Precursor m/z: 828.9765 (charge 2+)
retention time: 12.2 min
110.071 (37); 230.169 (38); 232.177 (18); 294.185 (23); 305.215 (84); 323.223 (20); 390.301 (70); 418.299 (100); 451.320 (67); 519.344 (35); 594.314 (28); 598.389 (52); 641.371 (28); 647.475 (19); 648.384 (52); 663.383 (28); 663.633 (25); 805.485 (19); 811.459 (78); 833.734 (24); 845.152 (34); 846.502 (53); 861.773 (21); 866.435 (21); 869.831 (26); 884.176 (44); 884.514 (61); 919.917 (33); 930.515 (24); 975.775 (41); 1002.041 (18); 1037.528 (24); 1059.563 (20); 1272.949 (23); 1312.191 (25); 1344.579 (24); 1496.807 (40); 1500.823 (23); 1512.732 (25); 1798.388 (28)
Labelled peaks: 451.320 is y1, 598.389 is y2, 846.502 is y4, 418.299 is b1, 519.344 is b2, 648.384 is b3, 811.459 is b4, 1059.563 is b6, 390.301 is a1, 305.215 is intact tag
Best match: (+304.21)-LTEYFTFK(+304.21), probability 0.99
PTMs: a TMTpro tag on the N-terminus and a TMTpro tag on K8
Elemental formula: C68[13C]14H123N11[15N]4O20
Theoretical neutral mass: 1655.9420 Da
Error: -2.1 ppm
Intensity explained: 42%
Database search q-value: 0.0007
Measured neutral mass: 1655.938 Da

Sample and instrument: Sample origin: Homo sapiens. Digestion of the proteins employed trypsin. Spectra were acquired by HCD fragmentation; the instrument was Orbitrap Astral.